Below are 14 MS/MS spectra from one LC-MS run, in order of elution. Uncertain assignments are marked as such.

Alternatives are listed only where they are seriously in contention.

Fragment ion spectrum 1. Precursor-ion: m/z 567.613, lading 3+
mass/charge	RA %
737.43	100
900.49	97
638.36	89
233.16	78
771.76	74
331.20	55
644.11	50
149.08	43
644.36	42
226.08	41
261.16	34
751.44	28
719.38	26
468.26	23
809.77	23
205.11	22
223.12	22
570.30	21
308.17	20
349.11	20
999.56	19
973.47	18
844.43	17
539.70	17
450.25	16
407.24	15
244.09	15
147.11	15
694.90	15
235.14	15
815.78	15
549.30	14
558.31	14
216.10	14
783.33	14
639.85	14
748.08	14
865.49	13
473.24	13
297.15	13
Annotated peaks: {"737.43": "y7", "900.49": "y8", "638.36": "y6", "331.20": "y3", "226.08": "b2-H2O", "468.26": "y4", "308.17": "int(GIH)", "999.56": "y9", "450.25": "y4-H2O", "407.24": "int(VGIH)", "244.09": "b2", "147.11": "y1", "216.10": "a2", "783.33": "b8-H2O"}
Assignment: ENAN[+0.9840]GTNVYVGIHPSK
Certainty: 85%
Could also be: ENANGTN[+0.9840]VYVGIHPSK, probability 10%
Mods: deamidation on N4
Formula: C73H113N21O26
Species: Drosophila melanogaster
Observed mass: 1699.817 Da
Residues whose order the peaks leave open: E1-N2, A3-N7, G11-I12, P14-S15

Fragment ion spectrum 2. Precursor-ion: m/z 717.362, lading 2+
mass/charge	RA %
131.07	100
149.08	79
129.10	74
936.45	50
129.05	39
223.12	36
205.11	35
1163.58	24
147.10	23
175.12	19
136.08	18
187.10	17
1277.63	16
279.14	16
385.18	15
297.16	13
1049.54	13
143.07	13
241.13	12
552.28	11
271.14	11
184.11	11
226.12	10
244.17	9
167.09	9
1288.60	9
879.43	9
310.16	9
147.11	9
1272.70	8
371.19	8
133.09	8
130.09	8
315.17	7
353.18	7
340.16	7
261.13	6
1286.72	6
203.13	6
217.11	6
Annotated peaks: {"129.10": "a1", "936.45": "y8", "1163.58": "y10", "175.12": "y1", "1277.63": "y11", "385.18": "b3", "297.16": "int(NVT-H2O)", "1049.54": "y9", "552.28": "y4", "271.14": "b2", "879.43": "y7", "315.17": "int(NVT)"}
Assignment: [+57.0215]-VNNLGNNVTFER
Certainty: 85%
Mods: carbamidomethylation on the N-terminus
Formula: C60H96N20O21
Species: Drosophila melanogaster
Observed mass: 1432.709 Da
Residues whose order the peaks leave open: N6-V8, T9-E11

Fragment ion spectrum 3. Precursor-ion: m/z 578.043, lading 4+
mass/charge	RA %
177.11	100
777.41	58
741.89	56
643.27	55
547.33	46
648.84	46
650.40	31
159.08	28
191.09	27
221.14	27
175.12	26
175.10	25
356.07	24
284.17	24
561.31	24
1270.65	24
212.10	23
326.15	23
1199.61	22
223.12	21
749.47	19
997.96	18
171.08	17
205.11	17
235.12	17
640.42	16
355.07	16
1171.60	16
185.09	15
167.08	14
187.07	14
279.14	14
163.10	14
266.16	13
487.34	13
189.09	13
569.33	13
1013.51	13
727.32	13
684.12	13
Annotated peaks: {"777.41": "y14^2+", "741.89": "y13^2+", "643.27": "b6", "648.84": "y11^2+", "284.17": "y2", "326.15": "int(PNN)", "171.08": "b2-H2O", "266.16": "y2-H2O", "189.09": "b2"}
Assignment: STEPNNLASVSSYRYSGIVHK
Certainty: 90%
Mods: none
Formula: C100H157N29O34
Observed mass: 2308.143 Da
Termini: one end was not made by the enzyme
Residues whose order the peaks leave open: S1-T2, E3-N6, S9-V10, S11-V19, H20-K21

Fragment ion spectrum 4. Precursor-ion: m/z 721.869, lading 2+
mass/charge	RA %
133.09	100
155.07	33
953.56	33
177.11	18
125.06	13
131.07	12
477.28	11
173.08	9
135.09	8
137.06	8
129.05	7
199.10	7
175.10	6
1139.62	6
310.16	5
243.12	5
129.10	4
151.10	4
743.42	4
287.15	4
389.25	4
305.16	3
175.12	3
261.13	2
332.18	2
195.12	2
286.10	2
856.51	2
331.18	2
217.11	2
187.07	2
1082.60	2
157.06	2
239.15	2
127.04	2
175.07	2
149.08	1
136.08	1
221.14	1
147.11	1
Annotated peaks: {"953.56": "y6", "477.28": "y6^2+", "1139.62": "y8", "743.42": "y4", "389.25": "y3", "175.12": "y1", "286.10": "b3-H2O", "856.51": "y5", "1082.60": "y7", "157.06": "b2-H2O", "175.07": "b2"}
Assignment: SSEGEPLK[+226.0776]TLR
Certainty: 90%
Mods: biotinylation on K8
Formula: C61H103N17O21S
Observed mass: 1441.723 Da
Residues whose order the peaks leave open: T9-L10

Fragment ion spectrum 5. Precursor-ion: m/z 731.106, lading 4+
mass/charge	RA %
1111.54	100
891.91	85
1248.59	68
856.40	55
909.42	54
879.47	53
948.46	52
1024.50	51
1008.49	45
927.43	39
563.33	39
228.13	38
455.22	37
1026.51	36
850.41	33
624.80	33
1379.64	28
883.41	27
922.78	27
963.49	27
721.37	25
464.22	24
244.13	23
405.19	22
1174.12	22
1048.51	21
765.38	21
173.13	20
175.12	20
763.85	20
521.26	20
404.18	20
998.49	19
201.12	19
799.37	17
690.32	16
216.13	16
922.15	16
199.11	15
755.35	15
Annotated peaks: {"1111.54": "y10", "891.91": "y16^2+", "1248.59": "y11", "856.40": "y15^2+", "909.42": "b8-H2O", "948.46": "y17^2+", "1024.50": "y9", "1008.49": "b9-H2O", "927.43": "b8", "563.33": "y4", "455.22": "b8-H2O^2+", "1026.51": "b9", "624.80": "y11^2+", "1379.64": "y12", "883.41": "y16-NH3^2+", "464.22": "b8^2+", "244.13": "b2", "1048.51": "y19^2+", "765.38": "y6", "173.13": "int(SI-CO)", "175.12": "y1", "763.85": "y13^2+", "201.12": "int(SI)", "799.37": "y14^2+", "690.32": "y12^2+", "216.13": "a2", "755.35": "b6"}
Assignment: [+57.0215]-VSIC[+57.0215]HTATVIANAFMHSGTTSDQFLR
Certainty: 55%
Observed mass: 2920.395 Da

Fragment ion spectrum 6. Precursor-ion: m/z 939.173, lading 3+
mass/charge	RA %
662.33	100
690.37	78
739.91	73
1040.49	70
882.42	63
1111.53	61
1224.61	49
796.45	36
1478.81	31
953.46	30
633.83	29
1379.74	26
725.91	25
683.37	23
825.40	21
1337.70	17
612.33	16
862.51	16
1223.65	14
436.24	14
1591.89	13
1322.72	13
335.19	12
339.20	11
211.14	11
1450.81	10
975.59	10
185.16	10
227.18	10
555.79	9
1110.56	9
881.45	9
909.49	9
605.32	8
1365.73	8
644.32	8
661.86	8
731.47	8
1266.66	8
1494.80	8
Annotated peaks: {"662.33": "y6", "690.37": "b13^2+", "739.91": "b14^2+", "1040.49": "y10", "882.42": "y8", "1111.53": "y11", "1224.61": "y12", "796.45": "b15^2+", "1478.81": "b14", "953.46": "y9", "1379.74": "b13", "825.40": "y7", "1337.70": "y13", "612.33": "b11^2+", "1223.65": "b11", "436.24": "y4", "1591.89": "b15", "1322.72": "b12", "335.19": "y3", "339.20": "int(PLQ)", "211.14": "b2", "1450.81": "a14", "227.18": "int(IL)", "909.49": "b7", "644.32": "y6-H2O", "661.86": "b12^2+"}
Assignment: IPLQWRN[+0.9840]GVSAVGVILASAGYPETSTK
Certainty: 85%
Could also be: IPLQ[+0.9840]WRNGVSAVGVILASAGYPETSTK, probability 10%
Mods: deamidation on N7
Formula: C127H203N33O39
Observed mass: 2814.497 Da
Residues whose order the peaks leave open: I1-P2, L3-N7, G8-A11, P22-E23, S25-K27

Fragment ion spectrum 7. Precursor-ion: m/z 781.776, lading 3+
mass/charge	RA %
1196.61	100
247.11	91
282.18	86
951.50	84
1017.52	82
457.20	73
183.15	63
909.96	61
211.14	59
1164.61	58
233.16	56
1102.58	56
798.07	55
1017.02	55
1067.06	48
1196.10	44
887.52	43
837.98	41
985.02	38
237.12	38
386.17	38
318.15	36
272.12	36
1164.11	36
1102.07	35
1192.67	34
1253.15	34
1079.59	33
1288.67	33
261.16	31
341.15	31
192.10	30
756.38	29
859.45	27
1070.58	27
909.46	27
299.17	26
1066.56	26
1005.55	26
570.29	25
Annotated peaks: {"951.50": "y8", "457.20": "b4", "887.52": "y17^2+", "837.98": "y16^2+", "386.17": "b3", "272.12": "b2", "1192.67": "y10", "1079.59": "y9", "299.17": "int(NAL)", "570.29": "b5"}
Assignment: [+57.0215]-VDNALVAGAGLILKPTMSLQFK
Certainty: 40%
Observed mass: 2342.306 Da

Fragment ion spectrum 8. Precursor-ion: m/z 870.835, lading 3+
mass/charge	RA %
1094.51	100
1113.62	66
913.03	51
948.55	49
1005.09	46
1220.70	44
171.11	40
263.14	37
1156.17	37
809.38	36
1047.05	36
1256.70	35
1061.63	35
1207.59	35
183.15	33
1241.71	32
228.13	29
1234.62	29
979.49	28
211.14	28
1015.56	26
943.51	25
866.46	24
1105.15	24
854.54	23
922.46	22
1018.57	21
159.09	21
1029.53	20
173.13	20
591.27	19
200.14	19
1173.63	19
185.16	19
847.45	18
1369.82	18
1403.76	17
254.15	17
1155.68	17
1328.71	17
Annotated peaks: {"1113.62": "y10", "913.03": "y17^2+", "948.55": "y18^2+", "1005.09": "y19^2+", "171.11": "b2", "1156.17": "y22^2+ 13C", "1061.63": "y20^2+", "1241.71": "y11", "943.51": "y8", "1105.15": "y21^2+", "1369.82": "y12", "1155.68": "y22^2+"}
Assignment: AVETSLLAAAELAKKGIEAEVINLR with an M+1 precursor
Certainty: 90%
Mods: none
Formula: C115H201N31O37
Species: Drosophila melanogaster
Observed mass: 2609.483 Da (M+1 peak)
Residues whose order the peaks leave open: A1-V2, A9-A13, G16-I17, E18-R25

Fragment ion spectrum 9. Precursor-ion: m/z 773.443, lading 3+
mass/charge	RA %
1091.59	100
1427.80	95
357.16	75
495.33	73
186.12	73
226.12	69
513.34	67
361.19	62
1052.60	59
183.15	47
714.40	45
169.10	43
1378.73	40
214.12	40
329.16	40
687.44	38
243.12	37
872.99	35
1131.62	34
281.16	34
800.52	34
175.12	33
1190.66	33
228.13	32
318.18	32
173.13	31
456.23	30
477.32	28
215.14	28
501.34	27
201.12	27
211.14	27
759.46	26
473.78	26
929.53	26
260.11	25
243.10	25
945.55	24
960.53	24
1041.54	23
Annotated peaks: {"1427.80": "y13", "186.12": "a2", "361.19": "b3", "1052.60": "y19^2+", "714.40": "y13^2+", "214.12": "b2", "872.99": "y16^2+", "1131.62": "y10", "281.16": "y4^2+", "175.12": "y1", "318.18": "int(LGF)", "759.46": "y6", "929.53": "y17^2+", "945.55": "y8"}
Assignment: NVFVLGFIPAKADSVVVLLC[+57.0215]R with an M+1 precursor
Certainty: 99%
Mods: carbamidomethylation on C20
Formula: C108H177N27O27S
Species: Drosophila melanogaster
Observed mass: 2317.307 Da (M+1 peak)
Residues whose order the peaks leave open: N1-V2, G6-I8, P9-K11, A12-D13, S14-V15, L18-C20

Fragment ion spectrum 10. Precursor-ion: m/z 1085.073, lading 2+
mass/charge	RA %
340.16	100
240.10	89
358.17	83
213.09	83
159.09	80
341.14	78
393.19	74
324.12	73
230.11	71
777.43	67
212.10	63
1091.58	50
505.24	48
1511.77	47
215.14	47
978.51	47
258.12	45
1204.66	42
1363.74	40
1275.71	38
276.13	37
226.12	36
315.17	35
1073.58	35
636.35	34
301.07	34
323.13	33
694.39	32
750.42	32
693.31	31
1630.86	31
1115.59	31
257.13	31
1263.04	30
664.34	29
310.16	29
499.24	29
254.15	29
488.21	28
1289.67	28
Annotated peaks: {"340.16": "b3-H2O", "240.10": "b2-NH3", "358.17": "b3", "341.14": "b3-NH3", "1091.58": "b10", "1511.77": "y14", "978.51": "b9", "315.17": "int(EGK)", "1073.58": "b10-H2O", "257.13": "b2"}
Assignment: QQTVSLASYLGSSMEGKIIR with an M+1 precursor
Certainty: 55%
Observed mass: 2168.131 Da (M+1 peak)

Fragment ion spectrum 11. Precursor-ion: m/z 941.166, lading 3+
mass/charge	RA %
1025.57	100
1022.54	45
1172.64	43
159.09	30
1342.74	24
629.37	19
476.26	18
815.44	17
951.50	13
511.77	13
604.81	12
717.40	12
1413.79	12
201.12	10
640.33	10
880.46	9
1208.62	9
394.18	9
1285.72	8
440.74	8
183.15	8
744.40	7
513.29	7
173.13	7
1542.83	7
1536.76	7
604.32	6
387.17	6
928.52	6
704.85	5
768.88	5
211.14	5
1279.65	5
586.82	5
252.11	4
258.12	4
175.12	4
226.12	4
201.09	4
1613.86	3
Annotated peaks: {"1025.57": "y9", "1022.54": "b10", "1172.64": "y10", "159.09": "immonium W", "1342.74": "y12", "629.37": "y5", "476.26": "b9^2+", "815.44": "y7", "951.50": "b9", "511.77": "b10^2+", "604.81": "b11^2+", "717.40": "b7", "1413.79": "y13", "640.33": "b12^2+", "880.46": "b8", "1208.62": "b11", "394.18": "b4", "1285.72": "y11", "440.74": "b8^2+", "183.15": "int(PI-CO)", "744.40": "y6", "513.29": "y9^2+", "1542.83": "y14", "1536.76": "b15", "604.32": "b6", "387.17": "int(WAE)", "928.52": "y8", "704.85": "b13^2+", "768.88": "b15^2+", "211.14": "int(PI)", "1279.65": "b12", "586.82": "y10^2+", "252.11": "b2", "258.12": "int(AW)", "175.12": "y1", "201.09": "int(AE)", "1613.86": "y15"}
Assignment: [+57.0215]-GHAAPILYAAWAEAGLFPIADLNNLR
Certainty: 55%
Could also be: GH[+57.0215]AAPILYAAWAEAGLFPIADLNNLR, probability 20%
Observed mass: 2820.476 Da

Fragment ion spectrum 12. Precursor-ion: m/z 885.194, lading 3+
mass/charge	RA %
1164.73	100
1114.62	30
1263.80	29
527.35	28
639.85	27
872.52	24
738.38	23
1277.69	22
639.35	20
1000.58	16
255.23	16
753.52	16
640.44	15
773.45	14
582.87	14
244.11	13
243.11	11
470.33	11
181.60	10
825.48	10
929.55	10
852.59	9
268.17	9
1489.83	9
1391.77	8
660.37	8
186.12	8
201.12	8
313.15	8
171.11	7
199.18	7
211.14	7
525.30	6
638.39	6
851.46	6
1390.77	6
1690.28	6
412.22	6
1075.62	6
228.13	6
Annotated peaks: {"1164.73": "y11", "1114.62": "b10", "1263.80": "y12", "527.35": "y5", "639.85": "b11^2+ 13C", "872.52": "b7", "1277.69": "b11", "639.35": "b11^2+", "1000.58": "b9", "753.52": "y7", "640.44": "y6", "773.45": "b6", "582.87": "y11^2+", "243.11": "int(GAN)", "470.33": "y4", "929.55": "b8", "852.59": "y8", "268.17": "int(LGP)", "1489.83": "b13", "1391.77": "b12 13C", "660.37": "b5", "313.15": "int(PTN)", "171.11": "int(LG)", "211.14": "int(PL)", "525.30": "int(PTNVL)", "638.39": "int(PTNVLL)", "1390.77": "b12", "412.22": "int(VPTN)", "228.13": "int(VGA)"}
Assignment: K[+57.0215]LFDVLVGANYIVPTNVLLGPLIK
Certainty: 50%
Could also be: [+57.0215]-KLFDVLVGANYIVPTNVLLGPLIK, probability 25%
Observed mass: 2652.560 Da

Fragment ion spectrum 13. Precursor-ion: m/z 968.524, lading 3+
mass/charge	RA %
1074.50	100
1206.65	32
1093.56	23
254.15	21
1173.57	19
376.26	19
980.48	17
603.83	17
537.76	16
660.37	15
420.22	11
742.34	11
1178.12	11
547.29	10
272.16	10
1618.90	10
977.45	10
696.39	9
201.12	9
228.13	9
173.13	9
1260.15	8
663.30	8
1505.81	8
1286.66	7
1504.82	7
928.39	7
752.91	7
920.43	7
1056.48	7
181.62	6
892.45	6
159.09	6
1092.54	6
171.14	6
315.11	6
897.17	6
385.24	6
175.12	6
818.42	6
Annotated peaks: {"1074.50": "y11", "1206.65": "b10", "1093.56": "b9", "254.15": "int(VPG)", "1173.57": "y12", "980.48": "b8", "603.83": "b10^2+", "537.76": "y11^2+", "660.37": "b11^2+", "547.29": "b9^2+", "977.45": "y10", "201.12": "int(SI)", "228.13": "int(GGL)", "173.13": "int(SI-CO)", "663.30": "y6", "1505.81": "b14 13C", "1286.66": "y13", "1504.82": "b14", "752.91": "b14^2+", "920.43": "y9"}
Assignment: RYGEVLFDILIAGGLLVPGGSISQDGEK
Certainty: 90%
Mods: none
Formula: C131H211N33O41
Species: Drosophila melanogaster
Observed mass: 2902.550 Da
Residues whose order the peaks leave open: R1-D8, A12-G14, G20-I22, S23-K28

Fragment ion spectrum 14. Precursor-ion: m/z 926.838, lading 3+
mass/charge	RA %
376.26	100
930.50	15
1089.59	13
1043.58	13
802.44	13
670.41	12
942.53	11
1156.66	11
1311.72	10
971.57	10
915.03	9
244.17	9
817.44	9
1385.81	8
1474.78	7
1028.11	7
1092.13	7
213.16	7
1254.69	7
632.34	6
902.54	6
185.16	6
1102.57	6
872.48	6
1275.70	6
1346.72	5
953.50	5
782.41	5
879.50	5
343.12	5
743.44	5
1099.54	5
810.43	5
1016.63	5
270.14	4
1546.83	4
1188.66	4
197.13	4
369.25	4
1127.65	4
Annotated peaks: {"930.50": "y8", "1043.58": "y9", "802.44": "y7", "1156.66": "y10", "971.57": "y18^2+", "915.03": "y17^2+", "1385.81": "y12", "1028.11": "y19^2+", "1092.13": "y20^2+", "632.34": "y5", "879.50": "y16^2+", "343.12": "b4-H2O", "369.25": "int(LLAA)", "1127.65": "y21^2+"}
Assignment: ADSSYAQLLAASTLTKLIQGLSLQER with an M+1 precursor
Certainty: 90%
Mods: none
Formula: C121H205N33O41
Species: Drosophila melanogaster
Observed mass: 2777.492 Da (M+1 peak)
Residues whose order the peaks leave open: A1-Y5, A11-L14, T15-K16, G20-L21, S22-R26

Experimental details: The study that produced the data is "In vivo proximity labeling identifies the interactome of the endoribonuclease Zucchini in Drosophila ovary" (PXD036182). Taxon: Drosophila melanogaster. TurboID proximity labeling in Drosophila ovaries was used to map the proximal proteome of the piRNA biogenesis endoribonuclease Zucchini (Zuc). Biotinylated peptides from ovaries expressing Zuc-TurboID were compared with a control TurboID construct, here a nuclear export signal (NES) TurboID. Enzyme used for proteolysis: trypsin. MS instrument: Orbitrap Eclipse | fragmentation: HCD.